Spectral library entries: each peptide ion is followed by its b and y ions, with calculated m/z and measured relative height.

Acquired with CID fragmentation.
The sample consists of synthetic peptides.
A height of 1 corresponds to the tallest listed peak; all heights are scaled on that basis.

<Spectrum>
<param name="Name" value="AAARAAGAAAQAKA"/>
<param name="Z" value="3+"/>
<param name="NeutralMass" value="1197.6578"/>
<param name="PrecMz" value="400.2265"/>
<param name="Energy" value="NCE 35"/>
<x>143.081 214.119 256.651 285.161 320.680 356.198 370.220 379.711 391.717 441.257 493.281 528.799 555.312 564.318</x>
<h>0.060 0.020 0.010 0.020 0.020 0.080 0.060 0.020 0.030 0.020 0.100 1.000 0.140 0.070</h>
<annotation>"b2" "b3" "b6^2+" "b7^2+" "b8^2+" "b9^2+" "b4" "y9^2+" "b10^2+" "b5" "y11^2+" "y12^2+" "b13^2+" "y13^2+"</annotation>
</Spectrum>

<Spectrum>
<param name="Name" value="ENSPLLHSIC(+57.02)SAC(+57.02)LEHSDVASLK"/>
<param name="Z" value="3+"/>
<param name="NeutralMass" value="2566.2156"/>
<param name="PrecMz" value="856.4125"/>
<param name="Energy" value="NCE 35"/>
<x>244.093 260.197 316.684 331.125 347.229 360.200 396.206 418.266 428.178 439.722 493.251 496.264 517.334 541.262 549.793 576.279 619.795 629.808 632.361 654.346 655.314 665.327 708.843 719.393 735.329 788.858 791.405 845.400 878.437 888.916 924.922 957.446 968.438 985.495 991.521 1013.988 1025.952 1070.530 1075.486 1098.579 1111.004 1119.056 1151.551 1154.520 1162.572 1211.062 1219.594 1258.610 1309.620 1329.647 1416.679 1469.651 1576.709 1582.735 1711.778</x>
<h>0.014 0.014 0.028 0.028 0.056 0.028 0.028 0.056 0.113 0.042 0.028 0.042 0.197 0.042 0.056 0.028 0.056 0.070 0.113 0.113 0.056 0.070 0.070 0.268 0.155 0.352 0.239 0.127 0.028 0.451 0.141 1.000 0.099 0.211 0.042 0.338 0.197 0.085 0.099 0.155 0.127 0.479 0.028 0.127 0.197 0.155 0.028 0.113 0.028 0.014 0.028 0.042 0.042 0.028 0.028</h>
<annotation>"b2" "y2" "y6^2+" "b3" "y3" "y7^2+" "b7^2+" "y4" "b4" "b8^2+" "y9^2+" "b9^2+" "y5" "b5" "y10^2+" "b10^2+" "b11^2+" "y11^2+" "y6" "b6" "b12^2+" "y12^2+" "y13^2+" "y7" "b13^2+" "y14^2+" "b7" "y15^2+" "b8" "y16^2+" "b16^2+" "y17^2+" "b17^2+" "y9" "b9" "y18^2+" "b18^2+" "y19^2+" "b19^2+" "y10" "b20^2+" "y20^2+" "b10" "b21^2+" "y21^2+" "b22^2+" "y22^2+" "y11" "b12" "y12" "y13" "b13" "y14" "b14" "b15"</annotation>
</Spectrum>

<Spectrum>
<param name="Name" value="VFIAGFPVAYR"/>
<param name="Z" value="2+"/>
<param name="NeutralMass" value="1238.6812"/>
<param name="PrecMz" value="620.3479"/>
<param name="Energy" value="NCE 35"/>
<x>247.144 338.182 360.228 409.219 431.265 488.287 497.279 508.288 570.814 605.341 635.355 732.408 752.409 809.430 831.476 880.468 902.513 993.552 1065.577</x>
<h>0.290 0.040 0.290 0.040 0.270 0.120 0.370 0.020 0.060 0.560 0.360 0.010 0.300 1.000 0.030 0.630 0.030 0.400 0.020</h>
<annotation>"b2" "y2" "b3" "y3" "b4" "b5" "y9^2+" "y4" "y10^2+" "y5" "b6" "b7" "y6" "y7" "b8" "y8" "b9" "y9" "b10"</annotation>
</Spectrum>

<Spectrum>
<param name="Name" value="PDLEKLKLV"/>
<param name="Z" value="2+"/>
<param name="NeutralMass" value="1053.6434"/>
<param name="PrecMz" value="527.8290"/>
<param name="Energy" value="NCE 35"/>
<x>213.087 231.170 326.171 359.265 412.747 421.789 455.214 469.289 472.349 479.303 583.309 600.444 696.393 729.487 824.488 842.571 937.572 957.598</x>
<h>0.180 0.120 0.080 0.070 0.160 0.120 0.200 1.000 0.060 0.080 0.060 0.110 0.130 0.110 0.190 0.200 0.030 0.060</h>
<annotation>"b2" "y2" "b3" "y3" "b7^2+" "y7^2+" "b4" "b8^2+" "y4" "y8^2+" "b5" "y5" "b6" "y6" "b7" "y7" "b8" "y8"</annotation>
</Spectrum>

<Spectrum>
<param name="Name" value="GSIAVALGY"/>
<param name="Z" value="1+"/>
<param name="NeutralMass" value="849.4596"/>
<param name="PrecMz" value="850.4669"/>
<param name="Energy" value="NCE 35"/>
<x>329.182 352.187 423.224 428.250 499.287 522.292 593.329 612.372 669.393 706.413</x>
<h>0.020 0.010 0.050 0.110 0.300 0.060 0.040 0.840 1.000 0.010</h>
<annotation>"b4" "y3" "y4" "b5" "b6" "y5" "y6" "b7" "b8" "y7"</annotation>
</Spectrum>

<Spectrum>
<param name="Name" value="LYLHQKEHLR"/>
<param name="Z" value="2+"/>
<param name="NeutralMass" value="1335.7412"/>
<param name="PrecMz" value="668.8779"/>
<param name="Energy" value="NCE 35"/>
<x>277.155 288.203 341.703 390.239 392.229 405.733 425.262 456.751 474.262 525.280 527.298 530.804 554.305 581.822 612.336 655.356 682.399 783.451 810.458 912.494 947.517 1049.553 1060.601 1162.637</x>
<h>0.110 0.060 0.030 0.030 0.020 0.020 0.310 0.110 0.740 0.030 0.170 1.000 0.410 0.070 0.270 0.340 0.500 0.130 0.600 0.100 0.430 0.080 0.160 0.160</h>
<annotation>"b2" "y2" "y5^2+" "b3" "b6^2+" "y6^2+" "y3" "b7^2+" "y7^2+" "b8^2+" "b4" "y8^2+" "y4" "b9^2+" "y9^2+" "b5" "y5" "b6" "y6" "b7" "y7" "b8" "y8" "b9"</annotation>
</Spectrum>

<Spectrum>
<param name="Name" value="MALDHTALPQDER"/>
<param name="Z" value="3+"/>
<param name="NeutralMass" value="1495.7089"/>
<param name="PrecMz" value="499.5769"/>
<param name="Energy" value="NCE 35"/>
<x>175.119 203.085 304.162 316.169 322.654 370.673 379.196 414.714 419.188 427.215 431.196 465.238 475.742 533.767 539.771 547.247 568.255 591.281 597.285 644.300 647.823 669.302 683.341 740.340 757.384 828.421 853.424</x>
<h>0.100 0.130 0.270 0.040 0.910 0.220 0.120 0.030 0.060 0.310 0.010 0.030 0.040 0.030 0.050 0.070 0.030 0.120 0.200 0.740 1.000 0.020 0.720 0.190 0.050 0.070 0.430</h>
<annotation>"y1" "b2" "y2" "b3" "y5^2+" "b7^2+" "y6^2+" "y7^2+" "y3" "b8^2+" "b4" "y8^2+" "b9^2+" "y9^2+" "b10^2+" "y4" "b5" "y10^2+" "b11^2+" "y5" "y11^2+" "b6" "y12^2+" "b7" "y6" "y7" "b8"</annotation>
</Spectrum>

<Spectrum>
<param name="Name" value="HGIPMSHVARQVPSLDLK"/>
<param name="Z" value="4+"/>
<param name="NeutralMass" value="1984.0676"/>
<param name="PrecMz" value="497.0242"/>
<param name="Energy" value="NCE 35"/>
<x>260.197 308.172 362.859 380.682 405.224 430.216 438.568 454.933 465.734 470.919 483.944 488.308 536.265 543.785 559.975 563.833 575.967 607.814 613.367 616.677 623.297 657.348 672.393 681.896 725.412 760.356 863.446</x>
<h>0.210 0.010 0.020 0.080 0.030 0.100 0.080 0.020 0.020 0.020 0.060 0.150 0.010 0.010 0.030 0.060 1.000 0.030 0.090 0.020 0.030 0.160 0.040 0.020 0.020 0.010 0.030</h>
<annotation>"y2" "b3" "b10^3+" "b7^2+" "b4" "b8^2+" "b12^3+" "y12^3+" "b9^2+" "b13^3+" "y13^3+" "y4" "b5" "b10^2+" "y15^3+" "y10^2+" "b16^3+" "b11^2+" "y11^2+" "y17^3+" "b6" "b12^2+" "y6" "y12^2+" "y13^2+" "b7" "b16^2+"</annotation>
</Spectrum>